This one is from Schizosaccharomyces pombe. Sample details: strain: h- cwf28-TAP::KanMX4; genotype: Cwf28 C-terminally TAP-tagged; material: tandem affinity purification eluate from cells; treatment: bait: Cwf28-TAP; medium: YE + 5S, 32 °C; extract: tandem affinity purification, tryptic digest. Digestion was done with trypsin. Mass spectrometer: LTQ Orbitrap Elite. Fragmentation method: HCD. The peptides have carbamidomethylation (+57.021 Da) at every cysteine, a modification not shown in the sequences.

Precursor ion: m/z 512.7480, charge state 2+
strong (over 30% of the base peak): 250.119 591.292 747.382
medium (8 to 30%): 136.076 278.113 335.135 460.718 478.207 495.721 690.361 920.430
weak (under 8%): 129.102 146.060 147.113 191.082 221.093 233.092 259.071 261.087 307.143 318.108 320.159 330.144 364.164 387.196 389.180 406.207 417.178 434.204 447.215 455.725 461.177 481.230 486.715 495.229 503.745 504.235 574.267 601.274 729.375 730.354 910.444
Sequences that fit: {"NYGVLNGCK": "99%"}
Modified residues: only the fixed ones; Chemical formula: C43H69N13O14S; Calculated mass: 1023.4808 Da; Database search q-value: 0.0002; From protein: Pre-mRNA-splicing factor cwf17 (cwf17, O94620); Organism: Schizosaccharomyces pombe
Explained peaks:
- y1, 147.113
- y2, 307.143
- y3, 364.164
- y4, 478.207
- y5, 591.292
- y6, 690.361
- y7, 747.382
- y8, 910.444
- y8^2, 455.725
- b2, 278.113
- b3, 335.135
- b4, 434.204
- y1-18, 129.102
- y4-17, 461.177
- y5-17, 574.267
- y7-17, 730.354
- y8-17^2, 447.215
- b2-17, 261.087
- b3-17, 318.108
- b4-17, 417.178
- a2, 250.119
- a4, 406.207
- prec-18^2, 503.745
- prec-17^2, 504.235
- int YG, 221.093
- int YGV, 320.159
- imm Y, 136.076